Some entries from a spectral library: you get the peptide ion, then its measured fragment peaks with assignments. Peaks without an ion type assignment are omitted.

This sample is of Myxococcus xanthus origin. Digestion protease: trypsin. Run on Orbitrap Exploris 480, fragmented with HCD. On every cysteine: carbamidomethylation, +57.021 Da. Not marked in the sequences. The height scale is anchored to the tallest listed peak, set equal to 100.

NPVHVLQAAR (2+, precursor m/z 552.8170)
(293.161,14) "b3-H2O"; (294.145,24) "b3-NH3"; (311.172,29) "b3"; (397.736,45) "y7^2"; (445.253,9) "y4"
(447.270,9) "y8^2"; (448.230,11) "b4"; (495.797,23) "y9^2"; (543.818,8) "prec-H2O^2"; (544.307,29) "prec-NH3^2"
(558.337,36) "y5"; (657.405,45) "y6"; (794.464,100) "y7"; (893.533,15) "y8"
Confidence: 99%

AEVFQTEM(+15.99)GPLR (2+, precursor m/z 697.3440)
(276.134,23) "int FQ"; (300.155,77) "b3"; (385.258,7) "y3"; (419.229,10) "a4"; (442.278,25) "y4"
(447.222,11) "b4"; (465.231,12) "y8-H2O^2"; (465.725,8) "y8-NH3^2"; (474.234,11) "y8^2"; (538.765,16) "y9-H2O^2"
(547.769,20) "y9^2"; (589.312,22) "y5"; (654.359,11) "y6-CH4SO"; (688.337,7) "prec-H2O^2"; (718.353,33) "y6"
(755.406,25) "y7-CH4SO"; (819.403,100) "y7"; (883.460,23) "y8-CH4SO"; (929.455,12) "y8-H2O"; (930.442,19) "y8-NH3"
(947.461,75) "y8"; (1030.528,28) "y9-CH4SO"; (1094.528,80) "y9"; (1193.602,15) "y10"
Confidence: 99%

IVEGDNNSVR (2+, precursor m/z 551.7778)
(342.200,2) "b3"; (361.220,4) "y3"; (475.264,3) "y4"; (495.239,6) "y9^2"; (589.306,11) "y5"
(704.331,3) "y6"; (761.355,35) "y7"; (872.386,8) "y8-H2O"; (873.376,5) "y8-NH3"; (890.396,100) "y8"
(989.464,16) "y9"
Confidence: 99%